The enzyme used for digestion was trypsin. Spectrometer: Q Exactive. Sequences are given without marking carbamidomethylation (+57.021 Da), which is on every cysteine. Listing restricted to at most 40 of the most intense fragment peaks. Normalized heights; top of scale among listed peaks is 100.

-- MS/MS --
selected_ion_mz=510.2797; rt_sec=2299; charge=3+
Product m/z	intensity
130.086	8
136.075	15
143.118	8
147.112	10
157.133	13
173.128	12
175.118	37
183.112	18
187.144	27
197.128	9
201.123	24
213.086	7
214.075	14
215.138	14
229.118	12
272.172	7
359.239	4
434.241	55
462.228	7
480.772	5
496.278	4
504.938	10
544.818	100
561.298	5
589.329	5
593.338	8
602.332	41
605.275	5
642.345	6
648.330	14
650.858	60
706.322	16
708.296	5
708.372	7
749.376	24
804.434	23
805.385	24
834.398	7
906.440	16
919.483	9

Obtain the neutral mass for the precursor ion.
(m/z − 1.00728) × 3 = 1527.817 Da.

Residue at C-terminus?
Arginine, symbol R.

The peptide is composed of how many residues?
Number of residues: 13.

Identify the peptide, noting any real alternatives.
LN[+0.9840]PDKRPNSFLAR [almost certain, 99%]

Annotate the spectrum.
175.118 y1; 201.123 a2; 213.086 N[+0.9840]P internal; 229.118 b2; 359.239 y3; 434.241 y11^3+; 480.772 y8^2+; 544.818 y9^2+; 593.338 y5; 602.332 y10^2+; 642.345 b11^2+; 650.858 y11^2+; 708.372 y12^2+; 804.434 y7